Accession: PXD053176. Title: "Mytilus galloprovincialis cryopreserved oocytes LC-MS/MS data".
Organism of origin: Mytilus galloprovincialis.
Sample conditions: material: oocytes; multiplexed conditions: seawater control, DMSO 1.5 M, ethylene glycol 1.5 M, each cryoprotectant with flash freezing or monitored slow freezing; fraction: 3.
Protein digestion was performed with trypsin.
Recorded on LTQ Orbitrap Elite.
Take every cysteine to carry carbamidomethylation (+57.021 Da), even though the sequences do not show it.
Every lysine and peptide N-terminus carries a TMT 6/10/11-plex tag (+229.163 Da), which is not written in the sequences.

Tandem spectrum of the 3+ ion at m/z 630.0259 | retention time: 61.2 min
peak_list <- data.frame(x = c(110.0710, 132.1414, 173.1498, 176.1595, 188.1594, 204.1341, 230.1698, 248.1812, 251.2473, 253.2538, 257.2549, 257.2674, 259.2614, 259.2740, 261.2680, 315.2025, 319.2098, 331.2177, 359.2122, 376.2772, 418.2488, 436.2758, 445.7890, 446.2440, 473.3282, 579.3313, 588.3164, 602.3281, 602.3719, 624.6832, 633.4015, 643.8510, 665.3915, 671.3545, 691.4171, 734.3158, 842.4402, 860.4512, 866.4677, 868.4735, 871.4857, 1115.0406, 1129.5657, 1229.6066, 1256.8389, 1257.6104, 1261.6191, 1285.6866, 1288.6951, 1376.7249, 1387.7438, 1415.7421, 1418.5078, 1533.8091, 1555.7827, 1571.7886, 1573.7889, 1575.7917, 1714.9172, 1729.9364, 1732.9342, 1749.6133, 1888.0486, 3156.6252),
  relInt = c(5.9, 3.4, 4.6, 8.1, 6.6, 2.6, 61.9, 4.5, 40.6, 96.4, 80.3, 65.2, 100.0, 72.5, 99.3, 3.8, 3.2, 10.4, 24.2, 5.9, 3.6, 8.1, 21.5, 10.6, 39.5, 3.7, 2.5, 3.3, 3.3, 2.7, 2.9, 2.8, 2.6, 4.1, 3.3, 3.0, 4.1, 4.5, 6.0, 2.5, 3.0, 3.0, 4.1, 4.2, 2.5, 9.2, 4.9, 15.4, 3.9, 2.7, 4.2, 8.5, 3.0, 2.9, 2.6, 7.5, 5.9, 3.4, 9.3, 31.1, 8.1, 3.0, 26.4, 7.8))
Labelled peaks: 376.2772 = y1, 473.3282 = y2, 602.3719 = y3, 860.4512 = y5, 359.2122 = b1, 446.2440 = b2, 671.3545 = b4, 579.3313 = b6^2, 643.8510 = b7^2, 1415.7421 = b8, 842.4402 = y5-H2O, 331.2177 = a1, 418.2488 = a2, 1387.7438 = a8, 1888.0486 = precursor, 230.1698 = tag ion
Suggested sequence: ESPQKEEEPK 90%
Precursor mass error: +0.0 ppm; Explained intensity: 22%; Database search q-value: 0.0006; Source protein: Heterogeneous nuclear ribonucleoprotein U-like protein 1 (MGAL_10B089237, A0A8B6GMB0); Taxon: Mytilus galloprovincialis; Order not fixed by the main ion series: P3-Q4